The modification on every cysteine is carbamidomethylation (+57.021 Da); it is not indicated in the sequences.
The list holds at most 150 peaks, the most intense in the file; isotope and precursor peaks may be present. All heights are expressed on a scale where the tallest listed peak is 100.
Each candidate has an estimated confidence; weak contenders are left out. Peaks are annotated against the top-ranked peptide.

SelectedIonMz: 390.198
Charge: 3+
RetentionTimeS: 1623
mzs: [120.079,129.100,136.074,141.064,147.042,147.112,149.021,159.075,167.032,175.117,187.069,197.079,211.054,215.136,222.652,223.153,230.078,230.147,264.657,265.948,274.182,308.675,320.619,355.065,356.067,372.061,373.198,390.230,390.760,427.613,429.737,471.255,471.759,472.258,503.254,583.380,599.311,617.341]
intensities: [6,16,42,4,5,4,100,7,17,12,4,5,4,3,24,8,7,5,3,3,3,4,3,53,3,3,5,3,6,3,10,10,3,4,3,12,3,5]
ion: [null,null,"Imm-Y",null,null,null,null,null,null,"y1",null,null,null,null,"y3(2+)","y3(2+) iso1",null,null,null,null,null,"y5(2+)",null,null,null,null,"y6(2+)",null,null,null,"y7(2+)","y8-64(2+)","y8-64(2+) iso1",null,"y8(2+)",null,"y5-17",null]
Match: YM[Oxidation]IEGDLRR
Estimated confidence: 99%
Chemical formula: C49H81N15O16S
Theoretical neutral mass: 1167.5706 Da
Matched intensity: 30%
Backbone bonds with an ion: 6 of 8
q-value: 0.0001
Protein: Small ribosomal subunit protein uS13c (RPS13, P42732)
Observed mass: 1167.572 Da

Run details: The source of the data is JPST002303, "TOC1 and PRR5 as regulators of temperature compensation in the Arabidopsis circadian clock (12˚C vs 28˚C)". The biological material was derived from Arabidopsis thaliana. Digest: trypsin. For these measurements the instrument was Orbitrap Exploris 480 and fragmentation was done by HCD.